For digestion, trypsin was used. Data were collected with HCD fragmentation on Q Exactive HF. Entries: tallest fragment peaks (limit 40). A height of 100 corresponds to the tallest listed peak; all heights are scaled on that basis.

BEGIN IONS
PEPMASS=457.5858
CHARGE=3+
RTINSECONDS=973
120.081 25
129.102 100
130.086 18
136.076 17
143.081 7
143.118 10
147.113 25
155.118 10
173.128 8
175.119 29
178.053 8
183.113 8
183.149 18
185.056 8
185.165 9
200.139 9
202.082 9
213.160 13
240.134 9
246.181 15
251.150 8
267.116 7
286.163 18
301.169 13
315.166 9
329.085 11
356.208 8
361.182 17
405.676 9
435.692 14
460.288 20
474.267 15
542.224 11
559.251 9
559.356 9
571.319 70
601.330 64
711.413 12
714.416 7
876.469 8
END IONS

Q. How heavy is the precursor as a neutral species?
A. 1369.736 Da, i.e. (m/z − 1.00728) × 3.

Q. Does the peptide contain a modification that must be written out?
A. No, none.

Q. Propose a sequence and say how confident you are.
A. KEWDLKPIADR - confident

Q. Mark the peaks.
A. 175.119 (y1) | 240.134 (b2-H2O) | 286.163 (y5++) | 361.182 (y3) | 474.267 (y4) | 542.224 (b4-NH3) | 559.251 (b4) | 571.319 (y5)

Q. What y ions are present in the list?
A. y1, y3, y4 and y5.

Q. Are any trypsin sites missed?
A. 1 in total, after K1.

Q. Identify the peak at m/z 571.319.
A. The peak at m/z 571.319 is y5: the last 5 residues (PIADR), charge 1+.

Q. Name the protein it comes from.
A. Delta-1-pyrroline-5-carboxylate dehydrogenase, mitochondrial (ALDH4A1, P30038), residues 114 to 124.